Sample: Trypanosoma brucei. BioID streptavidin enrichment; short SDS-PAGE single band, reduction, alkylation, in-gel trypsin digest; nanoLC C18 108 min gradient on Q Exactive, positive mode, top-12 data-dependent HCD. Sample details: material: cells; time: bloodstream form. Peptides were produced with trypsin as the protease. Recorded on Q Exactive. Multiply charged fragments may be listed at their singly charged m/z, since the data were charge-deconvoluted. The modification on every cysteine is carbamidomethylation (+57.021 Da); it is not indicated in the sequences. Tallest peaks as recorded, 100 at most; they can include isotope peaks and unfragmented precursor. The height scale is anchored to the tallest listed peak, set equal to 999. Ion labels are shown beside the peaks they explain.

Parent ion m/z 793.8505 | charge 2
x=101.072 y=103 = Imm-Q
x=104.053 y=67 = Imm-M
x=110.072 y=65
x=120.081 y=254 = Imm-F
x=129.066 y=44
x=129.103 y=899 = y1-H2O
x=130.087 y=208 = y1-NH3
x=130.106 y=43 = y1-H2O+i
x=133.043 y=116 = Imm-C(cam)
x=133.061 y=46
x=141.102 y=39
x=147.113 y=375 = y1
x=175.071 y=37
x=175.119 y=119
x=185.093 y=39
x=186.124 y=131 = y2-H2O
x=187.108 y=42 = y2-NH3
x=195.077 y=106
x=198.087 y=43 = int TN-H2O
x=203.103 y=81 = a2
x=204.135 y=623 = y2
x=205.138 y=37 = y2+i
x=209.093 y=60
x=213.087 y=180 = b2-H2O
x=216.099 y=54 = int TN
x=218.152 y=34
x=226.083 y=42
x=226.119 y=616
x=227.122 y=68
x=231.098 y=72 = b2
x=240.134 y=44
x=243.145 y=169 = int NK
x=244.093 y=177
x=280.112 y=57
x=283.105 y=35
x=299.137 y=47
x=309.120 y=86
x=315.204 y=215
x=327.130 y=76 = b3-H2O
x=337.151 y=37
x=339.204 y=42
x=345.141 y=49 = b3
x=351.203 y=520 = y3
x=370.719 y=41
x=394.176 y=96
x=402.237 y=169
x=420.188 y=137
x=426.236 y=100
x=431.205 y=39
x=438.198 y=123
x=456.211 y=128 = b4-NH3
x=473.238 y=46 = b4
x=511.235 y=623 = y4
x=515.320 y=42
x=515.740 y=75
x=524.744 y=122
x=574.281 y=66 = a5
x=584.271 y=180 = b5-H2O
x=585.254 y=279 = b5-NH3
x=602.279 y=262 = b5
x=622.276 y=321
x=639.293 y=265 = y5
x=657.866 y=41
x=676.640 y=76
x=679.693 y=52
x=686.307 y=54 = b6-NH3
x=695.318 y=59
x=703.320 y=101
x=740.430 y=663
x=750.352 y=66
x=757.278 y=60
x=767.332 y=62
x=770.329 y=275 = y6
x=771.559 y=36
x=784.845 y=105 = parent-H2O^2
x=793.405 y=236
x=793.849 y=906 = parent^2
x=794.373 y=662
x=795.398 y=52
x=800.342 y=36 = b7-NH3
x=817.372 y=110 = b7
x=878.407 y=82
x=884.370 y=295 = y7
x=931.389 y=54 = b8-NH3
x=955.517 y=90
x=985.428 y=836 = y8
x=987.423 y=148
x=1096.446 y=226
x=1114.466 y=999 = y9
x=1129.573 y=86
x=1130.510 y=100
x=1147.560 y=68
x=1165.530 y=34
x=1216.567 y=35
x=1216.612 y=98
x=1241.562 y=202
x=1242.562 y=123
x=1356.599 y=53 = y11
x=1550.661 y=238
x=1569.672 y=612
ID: (fo)-TTNKETNMQCFGK
Confidence: fairly high
Modified residues: formylation on the N-terminus; Elemental formula: C64H103N19O24S2; Theoretical neutral mass: 1585.6865 Da; Error: -0.0 ppm; Explained intensity: 56%; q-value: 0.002; Source protein: Kinesin-like protein (Tb10.61.1750, Q388B7); Residues whose order the peaks leave open: T1-T2